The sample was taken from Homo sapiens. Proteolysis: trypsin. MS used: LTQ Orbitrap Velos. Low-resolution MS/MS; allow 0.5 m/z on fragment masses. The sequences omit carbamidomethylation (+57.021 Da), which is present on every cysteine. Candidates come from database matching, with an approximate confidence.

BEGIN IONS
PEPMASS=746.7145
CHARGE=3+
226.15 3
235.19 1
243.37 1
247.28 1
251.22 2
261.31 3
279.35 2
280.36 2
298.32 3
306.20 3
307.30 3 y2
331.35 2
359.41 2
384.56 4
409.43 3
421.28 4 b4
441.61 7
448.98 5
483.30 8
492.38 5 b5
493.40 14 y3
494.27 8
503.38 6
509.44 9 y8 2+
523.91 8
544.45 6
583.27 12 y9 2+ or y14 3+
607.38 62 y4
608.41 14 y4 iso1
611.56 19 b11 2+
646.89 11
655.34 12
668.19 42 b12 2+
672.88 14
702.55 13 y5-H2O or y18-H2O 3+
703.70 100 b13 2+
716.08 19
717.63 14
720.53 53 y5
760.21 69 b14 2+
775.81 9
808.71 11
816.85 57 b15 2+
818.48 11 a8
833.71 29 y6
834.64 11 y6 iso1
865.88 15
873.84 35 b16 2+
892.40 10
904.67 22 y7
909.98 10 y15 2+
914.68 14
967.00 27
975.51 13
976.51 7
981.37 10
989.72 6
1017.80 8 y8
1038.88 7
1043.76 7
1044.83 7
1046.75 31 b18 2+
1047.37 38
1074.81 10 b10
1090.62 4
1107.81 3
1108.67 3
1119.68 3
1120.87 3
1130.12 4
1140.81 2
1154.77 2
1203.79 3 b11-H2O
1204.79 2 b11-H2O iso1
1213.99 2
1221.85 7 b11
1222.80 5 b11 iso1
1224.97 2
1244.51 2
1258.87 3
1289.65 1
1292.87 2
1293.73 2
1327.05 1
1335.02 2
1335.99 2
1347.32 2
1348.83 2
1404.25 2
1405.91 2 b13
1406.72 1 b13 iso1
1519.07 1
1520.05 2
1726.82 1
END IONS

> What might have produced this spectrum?
DSFAAPEKDIFLALLNWCK
Estimated probability: 99%

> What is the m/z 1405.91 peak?
m/z 1405.91 = b13; the first 13 residues (DSFAAPEKDIFLA), charge 1+.

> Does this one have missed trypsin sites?
Cleavage was missed after K8, for a total of 1.